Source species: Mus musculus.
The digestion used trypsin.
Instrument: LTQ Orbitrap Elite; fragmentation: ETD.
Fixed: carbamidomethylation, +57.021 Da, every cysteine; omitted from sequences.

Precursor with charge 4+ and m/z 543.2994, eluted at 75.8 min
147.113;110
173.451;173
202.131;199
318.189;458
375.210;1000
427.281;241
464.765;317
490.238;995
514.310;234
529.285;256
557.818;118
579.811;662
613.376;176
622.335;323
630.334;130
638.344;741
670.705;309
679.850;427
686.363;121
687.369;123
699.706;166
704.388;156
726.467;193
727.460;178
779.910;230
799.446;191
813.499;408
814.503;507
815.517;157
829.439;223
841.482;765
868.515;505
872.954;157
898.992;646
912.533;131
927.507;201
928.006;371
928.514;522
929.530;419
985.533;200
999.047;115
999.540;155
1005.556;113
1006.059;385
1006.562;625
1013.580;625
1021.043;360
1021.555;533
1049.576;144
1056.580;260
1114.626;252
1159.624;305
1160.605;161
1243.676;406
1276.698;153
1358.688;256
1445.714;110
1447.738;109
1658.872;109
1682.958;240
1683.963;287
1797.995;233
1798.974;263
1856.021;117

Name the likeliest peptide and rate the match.
GSRGDVPILTTEDSIVSKPAK (99%)

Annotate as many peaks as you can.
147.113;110 [y(1)]
173.451;173 [?]
202.131;199 [z(2)]
318.189;458 [c(3)]
375.210;1000 [c(4)]
427.281;241 [z(4)]
464.765;317 [z(9)(2+)]
490.238;995 [c(5)]
514.310;234 [z(5)]
529.285;256 [z(10)(2+)]
557.818;118 [c(11)(2+)]
579.811;662 [z(11)(2+)]
613.376;176 [z(6)]
622.335;323 [c(12)(2+)]
630.334;130 [z(12)(2+)]
638.344;741 [?]
670.705;309 [z(19)(3+)]
679.850;427 [c(13)(2+)]
686.363;121 [c(7)]
687.369;123 [?]
699.706;166 [z(20)(3+)]
704.388;156 [?]
726.467;193 [z(7)]
727.460;178 [?]
779.910;230 [c(15)(2+)]
799.446;191 [c(8)]
813.499;408 [z(8)]
814.503;507 [z(8)+1]
815.517;157 [?]
829.439;223 [c(16)(2+)]
841.482;765 [z(16)(2+)]
868.515;505 [?]
872.954;157 [c(17)(2+)]
898.992;646 [z(17)(2+)]
912.533;131 [c(9)]
927.507;201 [z(18)(2+)]
928.006;371 [z(18)(2+) iso1]
928.514;522 [z(9)]
929.530;419 [z(9)+1]
985.533;200 [c(19)(2+)]
999.047;115 [?]
999.540;155 [?]
1005.556;113 [z(19)(2+)]
1006.059;385 [?]
1006.562;625 [?]
1013.580;625 [c(10)]
1021.043;360 [c(20)(2+)]
1021.555;533 [?]
1049.576;144 [?]
1056.580;260 [?]
1114.626;252 [c(11)]
1159.624;305 [z(11)+1]
1160.605;161 [?]
1243.676;406 [c(12)]
1276.698;153 [?]
1358.688;256 [c(13)]
1445.714;110 [c(14)]
1447.738;109 [?]
1658.872;109 [?]
1682.958;240 [z(16)+1]
1683.963;287 [z(16)+1 iso1]
1797.995;233 [z(17)+1]
1798.974;263 [?]
1856.021;117 [?]

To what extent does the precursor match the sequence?
The deviation from the calculated m/z of 543.2983 is +2.0 ppm.